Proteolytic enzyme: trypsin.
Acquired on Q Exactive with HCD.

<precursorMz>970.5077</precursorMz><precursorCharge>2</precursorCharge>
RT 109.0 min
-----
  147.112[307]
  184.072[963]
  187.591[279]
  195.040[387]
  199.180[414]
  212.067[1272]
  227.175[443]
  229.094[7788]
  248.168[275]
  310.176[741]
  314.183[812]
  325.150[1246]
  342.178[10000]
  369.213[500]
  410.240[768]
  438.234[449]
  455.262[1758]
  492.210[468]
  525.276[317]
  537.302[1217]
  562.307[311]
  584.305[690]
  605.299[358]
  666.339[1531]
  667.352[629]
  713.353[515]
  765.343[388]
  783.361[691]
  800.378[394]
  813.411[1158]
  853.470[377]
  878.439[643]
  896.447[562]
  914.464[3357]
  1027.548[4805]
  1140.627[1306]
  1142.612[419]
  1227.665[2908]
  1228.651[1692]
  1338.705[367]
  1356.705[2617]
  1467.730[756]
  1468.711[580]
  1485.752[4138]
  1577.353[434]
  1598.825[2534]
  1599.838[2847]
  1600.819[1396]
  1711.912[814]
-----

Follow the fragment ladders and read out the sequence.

The neutral mass of the precursor (m/z 970.5077, 2+) is 1939.001 Da.

Take water plus a proton (19.018) as the start and read the y series from the C-terminus:
y1 147.112: +128.094 = K
y2 310.176: +163.064 = Y
y4 537.302: +227.126 = possibly A + R, or L/I + N, or Q + V (order not shown)
y5 666.339: +129.037 = E
y6 813.411: +147.072 = F
y7 914.464: +101.053 = T
y8 1027.548: +113.084 = L/I
y9 1140.627: +113.079 = L/I
y10 1227.665: +87.038 = S
y11 1356.705: +129.040 = E
y12 1485.752: +129.047 = E
y13 1598.825: +113.073 = L/I
y14 1711.912: +113.087 = L/I
From the end of the y ladder to the whole peptide (MH+): 228.10 = possibly D + L/I, or E + V, or M + P, or N + N (order not shown)

b series, reading in from the N-terminus, initial value a proton (1.007):
b2 229.094: +228.087 = possibly M + P, or N + N (order not shown)
b3 342.178: +113.084 = L/I
b4 455.262: +113.084 = L/I
b5 584.305: +129.043 = E
b6 713.353: +129.048 = E
b7 800.378: +87.025 = S

Sequence with mass gaps: <gap 228.087>LLEESLLTFE<gap 227.126>YK. I and L are not distinguished.

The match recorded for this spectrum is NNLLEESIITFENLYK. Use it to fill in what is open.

228.087 Da is NN, whose residues add up to 228.086.
227.126 Da is NL, whose residues add up to 227.127.
Whole peptide: calculated 1938.994 Da, measured 1939.001.

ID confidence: high
Annotated peaks: 147.112 y1+, 310.176 y2+, 537.302 y4+, 666.339 y5+, 813.411 y6+, 914.464 y7+, 1027.548 y8+, 1140.627 y9+, 1227.665 y10+, 1356.705 y11+, 1485.752 y12+, 1598.825 y13+, 1711.912 y14+, 229.094 b2+, 342.178 b3+, 455.262 b4+, 584.305 b5+, 713.353 b6+, 800.378 b7+, 562.307 y9-NH3++, 1338.705 y11-H2O+, 1467.730 y12-H2O+, 1468.711 y12-NH3+, 212.067 b2-NH3+, 325.150 b3-NH3+, 438.234 b4-NH3+, 783.361 b7-NH3+, 896.447 b8-NH3+, 314.183 a3+, 199.180 LL-CO internal, 227.175 LL internal, 492.210 TFEN internal, 1599.838 y13+ isotope